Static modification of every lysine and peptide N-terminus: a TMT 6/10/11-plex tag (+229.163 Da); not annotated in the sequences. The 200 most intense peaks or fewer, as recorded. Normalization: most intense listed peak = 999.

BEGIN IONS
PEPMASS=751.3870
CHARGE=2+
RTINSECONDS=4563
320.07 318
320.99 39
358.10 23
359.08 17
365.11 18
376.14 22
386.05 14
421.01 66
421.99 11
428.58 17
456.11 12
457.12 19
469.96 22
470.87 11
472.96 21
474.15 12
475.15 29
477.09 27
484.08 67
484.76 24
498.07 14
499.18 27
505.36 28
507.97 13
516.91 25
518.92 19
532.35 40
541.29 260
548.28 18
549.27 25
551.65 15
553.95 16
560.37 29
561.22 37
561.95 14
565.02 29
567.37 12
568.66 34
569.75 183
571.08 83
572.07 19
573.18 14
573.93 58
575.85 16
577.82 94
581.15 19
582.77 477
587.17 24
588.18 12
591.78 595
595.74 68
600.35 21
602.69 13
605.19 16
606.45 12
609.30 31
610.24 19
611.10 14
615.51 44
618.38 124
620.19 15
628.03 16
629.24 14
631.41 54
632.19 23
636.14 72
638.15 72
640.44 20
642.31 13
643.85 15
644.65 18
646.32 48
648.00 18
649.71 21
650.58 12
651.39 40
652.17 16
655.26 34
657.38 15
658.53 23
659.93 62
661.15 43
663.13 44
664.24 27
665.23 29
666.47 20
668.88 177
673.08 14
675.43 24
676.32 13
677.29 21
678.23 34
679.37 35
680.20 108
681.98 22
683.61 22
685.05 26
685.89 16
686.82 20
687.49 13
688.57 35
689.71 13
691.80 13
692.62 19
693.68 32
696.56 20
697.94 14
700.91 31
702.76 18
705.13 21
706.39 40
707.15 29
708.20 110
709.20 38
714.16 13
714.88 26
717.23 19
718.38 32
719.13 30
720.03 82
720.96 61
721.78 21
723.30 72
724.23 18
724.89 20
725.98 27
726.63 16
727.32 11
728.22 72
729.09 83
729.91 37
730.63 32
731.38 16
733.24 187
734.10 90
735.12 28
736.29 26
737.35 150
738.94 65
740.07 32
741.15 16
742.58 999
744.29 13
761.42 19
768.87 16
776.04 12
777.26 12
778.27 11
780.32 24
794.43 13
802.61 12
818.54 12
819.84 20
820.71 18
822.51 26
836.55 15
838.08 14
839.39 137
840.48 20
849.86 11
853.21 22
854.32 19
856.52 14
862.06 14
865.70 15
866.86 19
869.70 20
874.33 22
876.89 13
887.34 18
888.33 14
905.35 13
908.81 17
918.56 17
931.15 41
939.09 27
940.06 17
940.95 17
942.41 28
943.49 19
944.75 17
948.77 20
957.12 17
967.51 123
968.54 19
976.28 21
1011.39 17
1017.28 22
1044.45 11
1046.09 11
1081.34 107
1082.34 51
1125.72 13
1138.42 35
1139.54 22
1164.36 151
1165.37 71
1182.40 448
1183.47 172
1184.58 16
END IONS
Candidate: LLDHMQNTPGF
P(correct): 98%
PTMs: only the fixed ones | Monoisotopic mass: 1500.7598 Da | Precursor mass error: -0.2 ppm | Matched intensity: 48% | Protein: ATP-dependent RNA helicase DDX18 (DDX18, Q9NVP1) | Protein's organism: Homo sapiens | Termini: one end was not made by the enzyme
Interpreted peaks:
y3	320.07
y4	421.01
y6	663.13
y8	931.15
b3	571.08
b4	708.20
b5	839.39
b6	967.51
b7	1081.34
b7^2+	541.29
b8	1182.40
b8^2+	591.78
b10^2+	668.88
b8-18	1164.36
b8-18^2+	582.77
a4	680.20
precursor-18^2+	742.58
y4 13C	421.99
b3 13C	572.07
b4 13C	709.20
b5 13C	840.48
b6 13C	968.54
b7 13C	1082.34
b8 13C	1183.47

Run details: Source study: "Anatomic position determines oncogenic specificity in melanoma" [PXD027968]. Derived from Homo sapiens. The study asks why CRKL amplification drives acral melanoma and identifies CRKL interaction partners by immunoprecipitation mass spectrometry. A melanoma cell line overexpressing V5-tagged CRKL was compared with one overexpressing untagged CRKL, with anti-V5 pull-downs in replicates combined into one TMT11-plex set. Sample details: strain: WM3918; material: melanoma cells; genotype: CRKL overexpression; extract: anti-V5 immunoprecipitation; multiplexed groups: V5-tagged CRKL bait (6 replicates) and untagged CRKL control (5 replicates). Enzyme used for proteolysis: trypsin. The peptide ions were fragmented by CID; the mass spectrometer was Orbitrap Fusion Lumos. The fragment scans are low resolution (about ±0.5 m/z).